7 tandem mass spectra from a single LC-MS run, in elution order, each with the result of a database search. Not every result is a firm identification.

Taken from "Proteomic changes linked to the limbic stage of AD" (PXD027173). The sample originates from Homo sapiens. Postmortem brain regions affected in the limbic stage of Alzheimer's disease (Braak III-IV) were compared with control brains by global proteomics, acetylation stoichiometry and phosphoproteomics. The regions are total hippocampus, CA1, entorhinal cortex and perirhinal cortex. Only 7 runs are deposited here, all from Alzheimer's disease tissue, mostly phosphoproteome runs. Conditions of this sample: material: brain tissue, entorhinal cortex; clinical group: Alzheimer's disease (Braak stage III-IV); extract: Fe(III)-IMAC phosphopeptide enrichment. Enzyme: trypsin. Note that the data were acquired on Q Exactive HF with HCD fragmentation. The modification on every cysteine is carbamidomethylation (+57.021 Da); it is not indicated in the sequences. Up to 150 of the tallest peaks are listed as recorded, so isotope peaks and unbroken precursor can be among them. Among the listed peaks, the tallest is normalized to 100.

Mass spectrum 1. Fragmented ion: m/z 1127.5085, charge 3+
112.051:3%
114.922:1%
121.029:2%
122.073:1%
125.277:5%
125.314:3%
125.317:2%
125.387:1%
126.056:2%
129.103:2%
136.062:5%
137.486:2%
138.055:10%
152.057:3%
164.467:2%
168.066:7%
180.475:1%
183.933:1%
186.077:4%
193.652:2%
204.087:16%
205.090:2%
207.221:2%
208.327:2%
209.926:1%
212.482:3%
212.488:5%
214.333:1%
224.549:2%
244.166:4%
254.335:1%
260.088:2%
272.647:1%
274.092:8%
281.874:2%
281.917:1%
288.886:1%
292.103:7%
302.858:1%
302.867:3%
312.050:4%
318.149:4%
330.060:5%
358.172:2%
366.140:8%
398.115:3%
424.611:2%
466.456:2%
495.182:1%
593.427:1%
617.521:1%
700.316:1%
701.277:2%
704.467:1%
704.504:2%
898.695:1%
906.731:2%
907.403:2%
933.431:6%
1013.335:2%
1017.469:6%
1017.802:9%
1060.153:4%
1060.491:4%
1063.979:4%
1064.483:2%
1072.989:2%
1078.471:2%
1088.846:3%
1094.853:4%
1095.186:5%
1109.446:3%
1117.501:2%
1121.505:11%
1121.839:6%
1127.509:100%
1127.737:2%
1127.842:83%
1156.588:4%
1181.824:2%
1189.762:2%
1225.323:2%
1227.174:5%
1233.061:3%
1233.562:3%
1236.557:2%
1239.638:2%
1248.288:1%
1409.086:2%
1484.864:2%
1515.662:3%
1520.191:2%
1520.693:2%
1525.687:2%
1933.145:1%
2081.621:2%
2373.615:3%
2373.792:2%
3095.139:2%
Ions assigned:
244.166,y2 +PK
1156.588,y12
933.431,y18++
1233.061,y25++
1525.687,y31++
1060.153,y33+++ +GA
260.088,b3 +SDG
701.277,b8
1515.662,b17
129.103,y1-H2O
1063.979,b23-H3PO4++
1520.191,b33-H3PO4++
1094.853,precursor-H3PO4+++
1121.505,precursor-H2O+++
1127.509,precursor+++
1060.491,y33+++ iso1
1064.483,b23-H3PO4++ iso1
1095.186,precursor-H3PO4+++ iso1
1121.839,precursor-H2O+++ iso1
1127.842,precursor+++ iso1
1233.562,y25++ iso1
1520.693,b33-H3PO4++ iso1
Call: SDGAPASDSKPGSSEAAPSSKET[Phospho]PAATEAPSSTPK (prob. 15%) / SDGAPASDSKPGSSEAAPSSKETPAATEAPSST[Phospho]PK (prob. 15%) / SDGAPASDSKPGSSEAAPSSKETPAATEAPS[Phospho]STPK (prob. 10%) / SDGAPASDSKPGSSEAAPSSKETPAAT[Phospho]EAPSSTPK (prob. 5%)

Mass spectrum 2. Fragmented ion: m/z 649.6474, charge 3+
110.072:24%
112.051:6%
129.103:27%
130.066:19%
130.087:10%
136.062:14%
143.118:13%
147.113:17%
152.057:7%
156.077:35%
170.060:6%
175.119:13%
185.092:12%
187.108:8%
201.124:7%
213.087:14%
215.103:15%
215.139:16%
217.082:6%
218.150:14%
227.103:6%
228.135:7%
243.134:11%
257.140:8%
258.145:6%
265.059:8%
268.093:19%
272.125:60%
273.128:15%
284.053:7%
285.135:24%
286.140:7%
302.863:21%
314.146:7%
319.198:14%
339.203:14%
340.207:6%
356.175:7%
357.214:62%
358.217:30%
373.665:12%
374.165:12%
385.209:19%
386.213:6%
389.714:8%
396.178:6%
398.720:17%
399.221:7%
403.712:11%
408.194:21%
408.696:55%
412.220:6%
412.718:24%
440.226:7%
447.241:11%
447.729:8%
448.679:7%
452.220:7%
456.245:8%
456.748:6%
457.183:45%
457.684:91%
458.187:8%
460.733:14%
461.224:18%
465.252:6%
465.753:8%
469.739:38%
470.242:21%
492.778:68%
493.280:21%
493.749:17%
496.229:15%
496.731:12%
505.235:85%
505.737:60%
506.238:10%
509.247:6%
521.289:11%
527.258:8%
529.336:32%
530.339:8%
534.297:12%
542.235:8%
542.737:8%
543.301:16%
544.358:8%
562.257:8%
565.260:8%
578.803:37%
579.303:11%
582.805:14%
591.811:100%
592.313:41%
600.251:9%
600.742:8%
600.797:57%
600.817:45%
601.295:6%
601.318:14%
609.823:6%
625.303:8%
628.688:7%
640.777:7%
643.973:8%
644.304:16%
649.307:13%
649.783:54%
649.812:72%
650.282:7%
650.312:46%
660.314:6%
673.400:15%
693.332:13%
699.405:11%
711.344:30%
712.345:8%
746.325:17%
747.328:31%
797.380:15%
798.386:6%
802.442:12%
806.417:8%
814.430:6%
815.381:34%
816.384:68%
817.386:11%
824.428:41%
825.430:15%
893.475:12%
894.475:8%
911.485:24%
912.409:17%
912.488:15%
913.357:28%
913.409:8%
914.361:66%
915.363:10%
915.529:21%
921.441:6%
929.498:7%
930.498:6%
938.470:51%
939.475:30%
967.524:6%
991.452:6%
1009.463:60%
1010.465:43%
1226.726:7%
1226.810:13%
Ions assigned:
147.113,y1 +K
218.150,y2 +A
319.198,y3 +T
529.336,y5 +PI
797.380,y7 +TS[Phospho]
912.409,y8 +D
1009.463,y9 +P
505.235,y9++
562.257,y10++ +N
440.226,b4
527.258,b5 +S
711.344,b7 +PS
356.175,b7++
824.428,b8 +L
412.718,b8++
938.470,b9 +N
469.739,b9++
129.103,y1-H2O
130.087,y1-NH3
201.124,y2-NH3
699.405,y7-H3PO4
814.430,y8-H3PO4
911.485,y9-H3PO4
991.452,y9-H2O
456.245,y9-H3PO4++
496.229,y9-H2O++
509.247,b5-H2O
693.332,b7-H2O
806.417,b8-H2O
403.712,b8-H2O++
921.441,b9-NH3
460.733,b9-H2O++
461.224,b9-NH3++
643.973,precursor-NH3+++
272.125,int(SSP)
385.209,int(SPSL)
412.220,int(PSLN)
110.072,immonium H
273.128,int(SSP) iso1
386.213,int(SPSL) iso1
456.748,y9-H3PO4++ iso1
470.242,b9++ iso1
496.731,y9-H2O++ iso1
505.737,y9++ iso1
506.238,y9++ iso2
530.339,y5 iso1
644.304,precursor-NH3+++ iso1
712.345,b7 iso1
798.386,y7 iso1
825.430,b8 iso1
912.488,y9-H3PO4 iso1
913.409,y8 iso1
939.475,b9 iso1
1010.465,y9 iso1
Call: KSHSSPSLNPDTS[Phospho]PITAK (prob. 90%) / KSHSSPSLNPDT[Phospho]SPITAK (prob. 10%)
Cleavages seen: 11 of 17

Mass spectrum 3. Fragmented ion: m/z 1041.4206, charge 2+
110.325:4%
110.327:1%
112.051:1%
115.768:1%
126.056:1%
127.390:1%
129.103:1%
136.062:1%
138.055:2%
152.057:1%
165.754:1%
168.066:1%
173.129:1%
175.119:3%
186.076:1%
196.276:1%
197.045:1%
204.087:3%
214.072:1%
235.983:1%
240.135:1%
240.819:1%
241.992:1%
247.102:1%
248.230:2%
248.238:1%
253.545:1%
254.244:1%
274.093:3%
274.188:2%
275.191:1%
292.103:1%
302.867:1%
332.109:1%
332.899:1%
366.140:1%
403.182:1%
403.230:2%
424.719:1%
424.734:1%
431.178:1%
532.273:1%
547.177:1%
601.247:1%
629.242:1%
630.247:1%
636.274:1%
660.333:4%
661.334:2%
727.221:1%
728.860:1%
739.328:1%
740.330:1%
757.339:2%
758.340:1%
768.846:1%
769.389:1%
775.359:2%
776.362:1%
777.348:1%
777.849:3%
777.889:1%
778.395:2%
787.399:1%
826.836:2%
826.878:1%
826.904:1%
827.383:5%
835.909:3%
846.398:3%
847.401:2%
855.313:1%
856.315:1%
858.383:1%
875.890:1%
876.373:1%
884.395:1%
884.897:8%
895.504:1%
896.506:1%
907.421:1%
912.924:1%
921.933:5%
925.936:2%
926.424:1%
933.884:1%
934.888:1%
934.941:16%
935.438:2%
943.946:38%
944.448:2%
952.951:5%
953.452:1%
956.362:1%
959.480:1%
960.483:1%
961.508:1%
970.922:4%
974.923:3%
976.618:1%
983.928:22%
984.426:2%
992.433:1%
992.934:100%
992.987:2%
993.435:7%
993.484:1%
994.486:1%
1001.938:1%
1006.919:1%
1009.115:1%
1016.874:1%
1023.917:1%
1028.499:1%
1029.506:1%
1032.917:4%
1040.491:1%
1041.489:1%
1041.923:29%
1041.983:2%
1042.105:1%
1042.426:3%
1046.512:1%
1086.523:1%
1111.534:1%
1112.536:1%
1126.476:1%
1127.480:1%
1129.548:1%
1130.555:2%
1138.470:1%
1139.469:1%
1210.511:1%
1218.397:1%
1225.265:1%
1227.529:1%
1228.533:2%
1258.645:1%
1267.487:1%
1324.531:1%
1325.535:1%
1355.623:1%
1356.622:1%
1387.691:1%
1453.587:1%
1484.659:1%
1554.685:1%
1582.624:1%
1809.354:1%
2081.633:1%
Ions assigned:
175.119,y1 +R
274.188,y2 +V
403.230,y3 +E
532.273,y4 +E
660.333,y5 +Q
775.359,y6 +D
846.398,y7 +A
959.480,y8 +L
1126.476,y9 +S[Phospho]
1227.529,y10 +T
1355.623,y11 +K
1484.659,y12 +E
332.109,b3 +TDD
431.178,b4 +V
727.221,b6 +S[Phospho]E
855.313,b7 +K
956.362,b8 +T
1028.499,y9-H3PO4
1129.548,y10-H3PO4
1210.511,y10-NH3
777.348,y13-H3PO4++
826.878,y14-H3PO4++
884.395,y15-H3PO4++
629.242,b6-H3PO4
757.339,b7-H3PO4
858.383,b8-H3PO4
1138.470,b10-H3PO4
1324.531,b12-H3PO4
403.182,a4
992.433,precursor-H3PO4++
275.191,y2 iso1
630.247,b6-H3PO4 iso1
661.334,y5 iso1
758.340,b7-H3PO4 iso1
776.362,y6 iso1
847.401,y7 iso1
856.315,b7 iso1
960.483,y8 iso1
1029.506,y9-H3PO4 iso1
1127.480,y9 iso1
1139.469,b10-H3PO4 iso1
1325.535,b12-H3PO4 iso1
Call: TDDVS[Phospho]EKTS[Phospho]LADQEEVR (prob. 85%) / T[Phospho]DDVSEKTS[Phospho]LADQEEVR (prob. 5%)
Cleavages seen: 14 of 16

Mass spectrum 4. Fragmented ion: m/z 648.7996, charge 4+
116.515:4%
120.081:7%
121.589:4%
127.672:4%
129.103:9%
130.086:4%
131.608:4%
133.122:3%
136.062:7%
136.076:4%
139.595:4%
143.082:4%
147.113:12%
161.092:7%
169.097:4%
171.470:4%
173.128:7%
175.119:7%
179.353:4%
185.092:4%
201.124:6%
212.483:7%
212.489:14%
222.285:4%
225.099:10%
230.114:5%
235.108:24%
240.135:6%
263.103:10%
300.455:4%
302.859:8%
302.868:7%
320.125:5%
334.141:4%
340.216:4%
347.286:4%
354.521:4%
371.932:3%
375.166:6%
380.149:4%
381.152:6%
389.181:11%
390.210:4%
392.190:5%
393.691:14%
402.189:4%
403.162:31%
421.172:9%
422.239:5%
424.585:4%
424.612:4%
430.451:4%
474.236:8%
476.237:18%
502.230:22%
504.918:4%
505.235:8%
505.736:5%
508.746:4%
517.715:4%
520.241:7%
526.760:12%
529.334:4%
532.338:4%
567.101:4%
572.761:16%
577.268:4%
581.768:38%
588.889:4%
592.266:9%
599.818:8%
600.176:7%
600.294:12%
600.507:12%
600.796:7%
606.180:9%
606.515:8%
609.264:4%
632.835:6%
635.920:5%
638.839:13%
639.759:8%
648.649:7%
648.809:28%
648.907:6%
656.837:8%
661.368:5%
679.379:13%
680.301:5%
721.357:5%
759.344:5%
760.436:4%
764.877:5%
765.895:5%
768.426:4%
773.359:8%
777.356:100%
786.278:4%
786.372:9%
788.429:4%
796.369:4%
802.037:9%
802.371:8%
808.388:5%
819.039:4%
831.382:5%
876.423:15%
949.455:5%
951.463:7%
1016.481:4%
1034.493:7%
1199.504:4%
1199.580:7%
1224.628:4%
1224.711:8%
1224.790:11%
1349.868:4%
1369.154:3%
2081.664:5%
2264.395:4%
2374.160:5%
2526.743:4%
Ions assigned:
175.119,y1 +R
392.190,y6++
951.463,y8 +PA
476.237,y8++
526.760,y9++ +T
1199.580,y10 +F
600.294,y10++
656.837,y11++ +I
721.357,y12++ +E
764.877,y13++ +S
808.388,y14++ +S
802.037,y21+++
1034.493,y9-H2O
161.092,a2
120.081,immonium F
600.796,y10++ iso1
802.371,y21+++ iso1
Call: TSSPRS[Phospho]PPSSSEIFTPAHEENVR (prob. 40%) / TSS[Phospho]PRSPPSSSEIFTPAHEENVR (prob. 25%) / TSSPRSPPS[Phospho]SSEIFTPAHEENVR (prob. 10%) / TS[Phospho]SPRSPPSSSEIFTPAHEENVR (prob. 10%)

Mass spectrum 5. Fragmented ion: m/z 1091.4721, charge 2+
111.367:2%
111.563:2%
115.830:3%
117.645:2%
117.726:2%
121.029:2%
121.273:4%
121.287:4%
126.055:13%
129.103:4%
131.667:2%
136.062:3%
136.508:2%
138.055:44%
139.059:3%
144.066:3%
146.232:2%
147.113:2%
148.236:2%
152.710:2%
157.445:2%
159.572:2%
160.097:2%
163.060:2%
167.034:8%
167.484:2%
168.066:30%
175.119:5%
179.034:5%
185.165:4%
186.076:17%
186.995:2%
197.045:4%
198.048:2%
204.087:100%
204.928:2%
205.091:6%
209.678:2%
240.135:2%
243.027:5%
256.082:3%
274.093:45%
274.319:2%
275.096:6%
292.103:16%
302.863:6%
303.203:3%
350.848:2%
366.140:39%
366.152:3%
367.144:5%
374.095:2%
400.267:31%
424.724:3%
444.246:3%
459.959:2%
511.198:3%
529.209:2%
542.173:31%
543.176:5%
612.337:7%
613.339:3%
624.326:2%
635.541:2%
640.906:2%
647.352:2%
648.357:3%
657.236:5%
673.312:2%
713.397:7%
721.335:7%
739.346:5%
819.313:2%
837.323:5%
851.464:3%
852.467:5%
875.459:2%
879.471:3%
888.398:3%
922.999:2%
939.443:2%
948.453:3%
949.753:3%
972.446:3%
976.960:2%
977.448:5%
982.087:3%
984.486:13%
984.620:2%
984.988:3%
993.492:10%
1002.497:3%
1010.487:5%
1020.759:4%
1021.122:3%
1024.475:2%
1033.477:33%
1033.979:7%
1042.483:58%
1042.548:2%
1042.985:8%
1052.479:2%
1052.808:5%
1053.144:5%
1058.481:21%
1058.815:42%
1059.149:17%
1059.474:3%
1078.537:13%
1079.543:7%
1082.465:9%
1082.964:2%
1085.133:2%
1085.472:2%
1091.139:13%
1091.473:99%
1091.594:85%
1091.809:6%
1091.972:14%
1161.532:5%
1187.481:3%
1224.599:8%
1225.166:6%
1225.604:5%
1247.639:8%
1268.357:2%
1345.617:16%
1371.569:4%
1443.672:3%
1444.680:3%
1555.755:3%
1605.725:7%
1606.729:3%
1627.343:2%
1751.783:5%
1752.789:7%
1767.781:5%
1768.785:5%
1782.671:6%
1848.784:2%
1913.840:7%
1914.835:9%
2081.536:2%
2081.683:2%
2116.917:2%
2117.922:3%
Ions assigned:
175.119,y1 +R
400.267,y3 +PK
713.397,y6 +PTD
977.448,y8 +PS[Phospho]
1161.532,y10 +PS
1345.617,y12 +PS
673.312,y12++
1555.755,y14 +PI
837.323,b8
1782.671,b17
879.471,y8-H3PO4
1247.639,y12-H3PO4
624.326,y12-H3PO4++
721.335,y13-NH3++
948.453,y18-H3PO4++
976.960,y19-H3PO4++
529.209,b6-H3PO4
739.346,b8-H3PO4
819.313,b8-H2O
1187.481,b12-H2O
1371.569,b14-H3PO4
1042.483,precursor-H3PO4++
1082.465,precursor-H2O++
1091.473,precursor++
1042.985,precursor-H3PO4++ iso1
1082.964,precursor-H2O++ iso1
1091.972,precursor++ iso1
Call: MGPS[Phospho]SSPIPSPSPS[Phospho]PTDPKR (prob. 30%) / MGPSS[Phospho]SPIPSPSPS[Phospho]PTDPKR (prob. 30%) / MGPSSS[Phospho]PIPSPSPS[Phospho]PTDPKR (prob. 25%)

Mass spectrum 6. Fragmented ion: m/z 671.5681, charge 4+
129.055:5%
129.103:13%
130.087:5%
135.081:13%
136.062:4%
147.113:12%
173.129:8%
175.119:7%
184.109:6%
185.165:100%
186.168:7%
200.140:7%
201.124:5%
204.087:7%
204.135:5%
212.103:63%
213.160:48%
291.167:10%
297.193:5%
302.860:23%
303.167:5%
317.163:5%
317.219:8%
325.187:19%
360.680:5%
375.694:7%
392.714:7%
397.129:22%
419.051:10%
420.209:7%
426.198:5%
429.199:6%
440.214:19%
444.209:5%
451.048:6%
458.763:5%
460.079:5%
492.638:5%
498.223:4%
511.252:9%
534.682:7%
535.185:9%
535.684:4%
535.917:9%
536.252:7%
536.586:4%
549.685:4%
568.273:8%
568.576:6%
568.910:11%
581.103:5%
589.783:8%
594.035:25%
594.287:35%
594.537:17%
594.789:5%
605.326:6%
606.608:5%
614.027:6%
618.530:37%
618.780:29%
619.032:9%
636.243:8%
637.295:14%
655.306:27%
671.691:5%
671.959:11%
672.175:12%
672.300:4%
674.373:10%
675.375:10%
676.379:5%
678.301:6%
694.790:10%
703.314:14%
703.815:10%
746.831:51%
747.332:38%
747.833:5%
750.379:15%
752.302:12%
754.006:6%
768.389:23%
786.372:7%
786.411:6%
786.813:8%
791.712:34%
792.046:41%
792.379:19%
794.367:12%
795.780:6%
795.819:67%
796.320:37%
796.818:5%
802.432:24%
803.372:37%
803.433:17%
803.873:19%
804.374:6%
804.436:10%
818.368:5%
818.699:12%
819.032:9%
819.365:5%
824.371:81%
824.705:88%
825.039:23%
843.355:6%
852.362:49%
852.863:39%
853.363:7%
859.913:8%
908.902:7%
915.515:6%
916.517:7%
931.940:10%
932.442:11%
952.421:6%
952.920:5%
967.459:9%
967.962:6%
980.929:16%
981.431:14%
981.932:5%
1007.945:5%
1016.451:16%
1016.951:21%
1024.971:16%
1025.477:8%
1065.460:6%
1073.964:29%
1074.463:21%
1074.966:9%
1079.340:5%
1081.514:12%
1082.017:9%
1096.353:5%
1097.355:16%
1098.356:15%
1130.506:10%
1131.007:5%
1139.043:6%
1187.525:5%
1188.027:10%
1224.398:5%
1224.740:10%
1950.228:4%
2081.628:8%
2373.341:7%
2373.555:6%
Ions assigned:
147.113,y1 +K
204.135,y2 +G
291.167,y3 +S
420.209,y4 +E
605.326,y6 +GK
303.167,y6++
360.680,y7++ +D
694.790,y12++
752.302,y13++ +D
795.819,y14++ +S
852.362,y15++ +I
568.576,y15+++
908.902,y16++ +I
952.421,y17++ +S
980.929,y18++ +G
1016.451,y19++ +A
1073.964,y20++ +D
1130.506,y21++ +I
754.006,y21+++
1187.525,y22++ +N
824.371,y23+++ +P
618.530,y23++++
213.160,b2 +IV
129.103,y1-H2O
130.087,y1-NH3
746.831,y14-H3PO4++
786.813,y14-H2O++
803.372,y15-H3PO4++
843.355,y15-H2O++
859.913,y16-H3PO4++
931.940,y18-H3PO4++
967.459,y19-H3PO4++
1007.945,y19-NH3++
1024.971,y20-H3PO4++
1081.514,y21-H3PO4++
185.165,a2
173.129,int(SI-CO)
184.109,int(PN-CO)
201.124,int(SI)
212.103,int(PN)
325.187,int(PNI)
440.214,int(PNID)
511.252,int(PNIDA)
568.273,int(PNIDAG)
186.168,a2 iso1
568.910,y15+++ iso1
618.780,y23++++ iso1
619.032,y23++++ iso2
747.332,y14-H3PO4++ iso1
747.833,y14-H3PO4++ iso2
796.320,y14++ iso1
796.818,y14++ iso2
803.873,y15-H3PO4++ iso1
804.374,y15-H3PO4++ iso2
824.705,y23+++ iso1
825.039,y23+++ iso2
852.863,y15++ iso1
853.363,y15++ iso2
932.442,y18-H3PO4++ iso1
952.920,y17++ iso1
967.962,y19-H3PO4++ iso1
981.431,y18++ iso1
981.932,y18++ iso2
1016.951,y19++ iso1
1025.477,y20-H3PO4++ iso1
1074.463,y20++ iso1
1074.966,y20++ iso2
1082.017,y21-H3PO4++ iso1
1131.007,y21++ iso1
1188.027,y22++ iso1
Call: IVPNIDAGSIISDTERS[Phospho]DDGKESGK (prob. 98%)
Cleavages seen: 18 of 24

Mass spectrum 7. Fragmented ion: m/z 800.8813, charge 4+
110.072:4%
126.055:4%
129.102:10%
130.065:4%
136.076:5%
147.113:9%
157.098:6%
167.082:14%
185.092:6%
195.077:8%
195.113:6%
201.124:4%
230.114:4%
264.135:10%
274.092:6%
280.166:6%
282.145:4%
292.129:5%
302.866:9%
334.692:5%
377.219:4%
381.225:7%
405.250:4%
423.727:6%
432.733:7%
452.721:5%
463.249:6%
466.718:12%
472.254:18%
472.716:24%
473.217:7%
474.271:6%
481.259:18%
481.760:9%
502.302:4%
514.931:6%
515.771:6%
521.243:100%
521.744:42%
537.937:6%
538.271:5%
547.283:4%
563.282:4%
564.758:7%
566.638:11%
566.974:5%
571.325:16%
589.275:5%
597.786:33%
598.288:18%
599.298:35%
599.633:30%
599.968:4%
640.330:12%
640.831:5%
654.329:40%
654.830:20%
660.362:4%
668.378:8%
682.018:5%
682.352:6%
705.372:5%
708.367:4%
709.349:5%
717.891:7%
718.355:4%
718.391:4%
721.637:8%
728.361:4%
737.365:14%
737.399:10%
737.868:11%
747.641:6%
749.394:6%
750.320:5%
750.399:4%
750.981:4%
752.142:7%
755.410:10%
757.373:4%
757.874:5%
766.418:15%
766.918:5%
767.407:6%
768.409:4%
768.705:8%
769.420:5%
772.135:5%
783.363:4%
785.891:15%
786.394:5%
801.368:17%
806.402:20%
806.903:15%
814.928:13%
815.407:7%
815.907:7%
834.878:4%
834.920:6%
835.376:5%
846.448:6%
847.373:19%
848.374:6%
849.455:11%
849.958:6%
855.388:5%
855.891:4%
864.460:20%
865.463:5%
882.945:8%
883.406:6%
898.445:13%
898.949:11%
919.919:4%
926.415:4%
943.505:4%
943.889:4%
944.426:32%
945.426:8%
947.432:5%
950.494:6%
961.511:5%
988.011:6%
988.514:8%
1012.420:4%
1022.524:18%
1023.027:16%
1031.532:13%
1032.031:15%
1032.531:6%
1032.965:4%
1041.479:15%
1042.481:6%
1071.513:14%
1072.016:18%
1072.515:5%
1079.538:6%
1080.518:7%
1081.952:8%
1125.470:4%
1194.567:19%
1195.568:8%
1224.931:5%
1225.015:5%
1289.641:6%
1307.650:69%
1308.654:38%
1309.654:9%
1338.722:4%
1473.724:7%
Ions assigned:
147.113,y1 +K
381.225,y3 +PH
750.320,y6 +TTS[Phospho]
847.373,y7 +P
944.426,y8 +P
472.716,y8++
1041.479,y9 +P
521.243,y9++
564.758,y10++ +S
718.355,y13++ +PPL
815.407,y15++ +PP
947.432,y17++ +PS[Phospho]
708.367,b6
950.494,b8 +EL
1079.538,b9 +E
1194.567,b10 +D
597.786,b10++
1307.650,b11 +L
654.329,b11++
834.878,b14++ +PS[Phospho]P
883.406,b15++ +P
589.275,b15+++
1080.518,b19++
129.102,y1-H2O
749.394,y7-H3PO4
846.448,y8-H3PO4
926.415,y8-H2O
423.727,y8-H3PO4++
943.505,y9-H3PO4
472.254,y9-H3PO4++
515.771,y10-H3PO4++
709.349,y13-H2O++
717.891,y14-H3PO4++
757.874,y14-H2O++
766.418,y15-H3PO4++
806.402,y15-H2O++
898.445,y17-H3PO4++
1289.641,b11-H2O
1473.724,b13-H3PO4
737.365,b13-H3PO4++
785.891,b14-H3PO4++
882.945,b16-H3PO4++
988.011,b18-H3PO4++
1031.532,b19-H3PO4++
1071.513,b19-H2O++
157.098,int(SP-CO)
167.082,int(SP-H2O)
185.092,int(SP)
195.113,int(PP)
201.124,int(LS)
264.135,int(SPP-H2O)
282.145,int(SPP)
405.250,int(PPPL)
502.302,int(PPPPL)
110.072,immonium H
473.217,y8++ iso1
521.744,y9++ iso1
598.288,b10++ iso1
654.830,b11++ iso1
718.391,y14-H3PO4++ iso1
737.868,b13-H3PO4++ iso1
750.399,y7-H3PO4 iso1
766.918,y15-H3PO4++ iso1
786.394,b14-H3PO4++ iso1
806.903,y15-H2O++ iso1
815.907,y15++ iso1
835.376,b14++ iso1
848.374,y7 iso1
898.949,y17-H3PO4++ iso1
945.426,y8 iso1
988.514,b18-H3PO4++ iso1
1032.031,b19-H3PO4++ iso1
1032.531,b19-H3PO4++ iso2
1042.481,y9 iso1
1072.016,b19-H2O++ iso1
1072.515,b19-H2O++ iso2
1195.568,b10 iso1
1308.654,b11 iso1
1309.654,b11 iso2
Call: VKEVHDELEDLPS[Phospho]PPPPLSPPPTTS[Phospho]PHK (prob. 85%) / VKEVHDELEDLPS[Phospho]PPPPLSPPPTT[Phospho]SPHK (prob. 5%) / VKEVHDELEDLPS[Phospho]PPPPLSPPPT[Phospho]TSPHK (prob. 5%)
Cleavages seen: 15 of 27